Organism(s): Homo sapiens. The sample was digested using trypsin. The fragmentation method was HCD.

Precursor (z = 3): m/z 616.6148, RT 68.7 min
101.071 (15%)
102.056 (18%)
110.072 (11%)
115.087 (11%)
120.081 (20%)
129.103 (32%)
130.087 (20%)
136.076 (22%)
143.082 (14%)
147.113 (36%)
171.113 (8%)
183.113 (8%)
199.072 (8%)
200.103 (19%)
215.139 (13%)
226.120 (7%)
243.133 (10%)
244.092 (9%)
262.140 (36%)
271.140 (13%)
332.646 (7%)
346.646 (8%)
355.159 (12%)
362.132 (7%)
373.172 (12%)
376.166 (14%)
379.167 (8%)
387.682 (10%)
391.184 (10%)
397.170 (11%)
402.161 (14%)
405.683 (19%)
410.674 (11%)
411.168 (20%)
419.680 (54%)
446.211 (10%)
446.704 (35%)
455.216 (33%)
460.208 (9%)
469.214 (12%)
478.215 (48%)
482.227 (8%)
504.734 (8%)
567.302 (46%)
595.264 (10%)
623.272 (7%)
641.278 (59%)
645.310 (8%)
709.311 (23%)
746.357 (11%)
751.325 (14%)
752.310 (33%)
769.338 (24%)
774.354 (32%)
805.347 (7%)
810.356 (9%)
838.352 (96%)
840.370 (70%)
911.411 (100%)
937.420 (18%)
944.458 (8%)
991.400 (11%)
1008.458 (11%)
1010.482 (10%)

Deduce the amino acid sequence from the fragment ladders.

The 3+ precursor ion, m/z 616.6148, has neutral mass 1846.823 Da.

y-ion series, C-terminus onward, starting at 19.018 (water plus a proton):
y1 147.113: +128.095 = K
y2 262.140: +115.027 = D
y3 391.184: +129.044 = E
y4 478.215: +87.031 = S
y5 641.278: +163.063 = Y
y6 769.338: +128.060 = Q
y7 840.370: +71.032 = A
y8 911.411: +71.041 = A
y9 1010.482: +99.071 = V
From the end of the y ladder to the whole peptide (MH+): 837.35 = a gap that this step does not resolve

b series, N-terminal end first, starting from the mass of a proton (1.007):
b? 595.264: +594.257 = a gap that this step does not resolve
b? 709.311: +114.047 = N
b? 838.352: +129.041 = E
b? 937.420: +99.068 = V
b? 1008.458: +71.038 = A

What the steps support is [594.257]NEVAAQYSEDK; they leave the rest open.

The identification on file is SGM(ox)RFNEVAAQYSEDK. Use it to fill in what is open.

SGM(ox)RF weighs 594.258, for the gap of 594.257.
Calculated mass 1846.816 Da; observed 1846.823 Da.

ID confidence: secure
Peak identities:
  101.071 imm. Q
  102.056 imm. E
  115.087 AA-CO internal
  120.081 imm. F
  129.103 y1-H2O
  130.087 y1-NH3
  136.076 imm. Y
  143.082 AA internal
  147.113 y1
  171.113 VA internal
  200.103 AQ internal
  244.092 NE internal
  262.140 y2
  271.140 AAQ internal
  346.646 b6-NH3(2+)
  355.159 b6(2+)
  373.172 y3-H2O
  376.166 y6-H2O(2+)
  391.184 y3
  410.674 b7-H2O(2+)
  411.168 b7-NH3(2+)
  419.680 b7(2+)
  460.208 y4-H2O
  469.214 b8(2+)
  478.215 y4
  504.734 b9(2+)
  595.264 b5
  623.272 y5-H2O
  641.278 y5
  645.310 b6-CH4SO
  709.311 b6
  751.325 y6-H2O
  752.310 y6-NH3
  769.338 y6
  774.354 b7-CH4SO
  810.356 a7
  838.352 b7
  840.370 y7
  911.411 y8
  937.420 b8
  944.458 b9-CH4SO
  1008.458 b9
  1010.482 y9